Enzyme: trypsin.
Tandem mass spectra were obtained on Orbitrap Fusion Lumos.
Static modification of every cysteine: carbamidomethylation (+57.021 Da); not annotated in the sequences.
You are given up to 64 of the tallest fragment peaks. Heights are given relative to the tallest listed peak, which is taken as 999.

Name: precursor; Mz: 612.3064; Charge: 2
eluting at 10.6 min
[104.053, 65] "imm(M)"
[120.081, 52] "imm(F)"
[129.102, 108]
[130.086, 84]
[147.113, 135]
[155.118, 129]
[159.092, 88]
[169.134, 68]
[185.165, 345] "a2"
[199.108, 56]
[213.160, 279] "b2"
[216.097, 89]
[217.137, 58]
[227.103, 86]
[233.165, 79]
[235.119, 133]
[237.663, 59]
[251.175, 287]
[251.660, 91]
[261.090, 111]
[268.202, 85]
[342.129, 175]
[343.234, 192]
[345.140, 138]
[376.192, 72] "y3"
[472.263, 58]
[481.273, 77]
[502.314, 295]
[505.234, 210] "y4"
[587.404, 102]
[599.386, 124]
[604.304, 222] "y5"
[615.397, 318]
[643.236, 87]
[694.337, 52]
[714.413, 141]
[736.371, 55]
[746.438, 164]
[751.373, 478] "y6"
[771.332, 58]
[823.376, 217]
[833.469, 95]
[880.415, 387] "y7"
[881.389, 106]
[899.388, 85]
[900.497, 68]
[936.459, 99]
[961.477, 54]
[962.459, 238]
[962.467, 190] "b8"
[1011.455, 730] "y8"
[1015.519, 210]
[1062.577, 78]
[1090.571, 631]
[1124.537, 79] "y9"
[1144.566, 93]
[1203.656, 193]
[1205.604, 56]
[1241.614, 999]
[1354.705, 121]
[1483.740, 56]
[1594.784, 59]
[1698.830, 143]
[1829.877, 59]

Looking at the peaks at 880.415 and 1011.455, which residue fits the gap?
The spacing comes out at 131.040. That corresponds to methionine (M), residue mass 131.040.

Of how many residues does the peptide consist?
10 residues long.

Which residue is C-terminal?
Arginine (R).

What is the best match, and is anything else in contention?
VLMEFVENSR
Confidence: high

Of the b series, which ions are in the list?
b2 and b8.

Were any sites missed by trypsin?
Count: 0.

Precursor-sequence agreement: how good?
Theoretical m/z 612.3081; mass error -2.7 ppm.

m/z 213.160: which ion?
You are looking at b2 at m/z 213.160, which corresponds to the first 2 residues (VL), charge 1+.